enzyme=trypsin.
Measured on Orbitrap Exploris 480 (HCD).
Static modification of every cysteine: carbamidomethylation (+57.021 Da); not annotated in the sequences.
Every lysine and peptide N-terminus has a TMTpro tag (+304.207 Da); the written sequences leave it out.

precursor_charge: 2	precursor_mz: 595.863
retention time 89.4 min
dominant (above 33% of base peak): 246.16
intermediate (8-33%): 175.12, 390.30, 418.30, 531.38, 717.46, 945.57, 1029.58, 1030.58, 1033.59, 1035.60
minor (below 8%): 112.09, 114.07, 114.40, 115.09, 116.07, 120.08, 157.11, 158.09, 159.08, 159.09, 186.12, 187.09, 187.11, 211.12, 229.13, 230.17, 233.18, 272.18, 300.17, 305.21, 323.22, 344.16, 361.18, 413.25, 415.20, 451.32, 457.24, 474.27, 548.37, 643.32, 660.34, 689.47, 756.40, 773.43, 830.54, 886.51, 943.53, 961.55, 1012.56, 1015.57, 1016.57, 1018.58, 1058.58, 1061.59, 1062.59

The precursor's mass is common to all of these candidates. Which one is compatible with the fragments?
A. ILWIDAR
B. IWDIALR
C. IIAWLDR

Candidate A, ILWIDAR. Looking at matched b and y ions, we get 11 for A, 3 for B and 5 for C.

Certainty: 0.99
Peak annotations:
y2+: 246.16
y1+: 175.12
b2+: 531.38
b1+: 418.30
b5+: 945.57
b3+: 717.46
a1+: 390.30
y1-NH3+: 158.09
y2-NH3+: 229.13
imm. W: 159.09
cleaved tag: 305.21
int LW: 300.17
y6+: 773.43
y3-NH3+: 344.16
y5+: 660.34
y3+: 361.18
int LW-CO: 272.18
a3+: 689.47
b4+: 830.54
y5-NH3+: 643.32
imm. R-NH3: 112.09
int WID: 415.20
y6-NH3+: 756.40
y4-NH3+: 457.24
y1-H2O+: 157.11
int LWI: 413.25
y4+: 474.27